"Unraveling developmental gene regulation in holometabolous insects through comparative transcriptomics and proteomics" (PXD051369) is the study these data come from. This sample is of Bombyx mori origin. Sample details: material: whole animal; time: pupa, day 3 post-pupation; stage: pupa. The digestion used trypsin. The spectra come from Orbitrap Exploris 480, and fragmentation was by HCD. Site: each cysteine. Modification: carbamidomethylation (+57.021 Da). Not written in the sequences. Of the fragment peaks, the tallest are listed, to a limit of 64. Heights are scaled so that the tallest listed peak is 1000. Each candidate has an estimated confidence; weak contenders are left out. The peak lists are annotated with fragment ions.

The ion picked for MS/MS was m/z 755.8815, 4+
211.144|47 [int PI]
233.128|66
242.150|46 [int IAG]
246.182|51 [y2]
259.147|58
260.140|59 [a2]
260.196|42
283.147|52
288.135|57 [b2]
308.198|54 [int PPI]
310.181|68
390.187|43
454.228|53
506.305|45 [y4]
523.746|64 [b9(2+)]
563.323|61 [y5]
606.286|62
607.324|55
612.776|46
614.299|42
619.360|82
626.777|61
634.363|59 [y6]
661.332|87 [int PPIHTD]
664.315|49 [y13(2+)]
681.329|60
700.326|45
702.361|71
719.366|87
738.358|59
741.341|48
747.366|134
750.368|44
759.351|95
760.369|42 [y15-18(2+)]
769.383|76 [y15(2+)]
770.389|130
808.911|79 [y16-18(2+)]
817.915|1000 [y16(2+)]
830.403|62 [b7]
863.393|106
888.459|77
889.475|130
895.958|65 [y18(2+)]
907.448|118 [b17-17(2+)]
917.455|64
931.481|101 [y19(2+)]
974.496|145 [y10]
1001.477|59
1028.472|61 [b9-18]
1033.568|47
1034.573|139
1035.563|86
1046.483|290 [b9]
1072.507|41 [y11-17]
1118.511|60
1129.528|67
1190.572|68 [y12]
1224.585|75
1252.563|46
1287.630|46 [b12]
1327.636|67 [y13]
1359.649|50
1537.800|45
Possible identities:
#1 TWKLDADSEIAGVPPIHTDGPGEAGPYVK | 0.99
Mods: none | Elemental formula: C136H206N34O44 | Calculated mass: 3019.4927 Da | Precursor mass error: +1.4 ppm | Cleavages seen: 15 of 28 | Precursor neutral mass: 3019.497 Da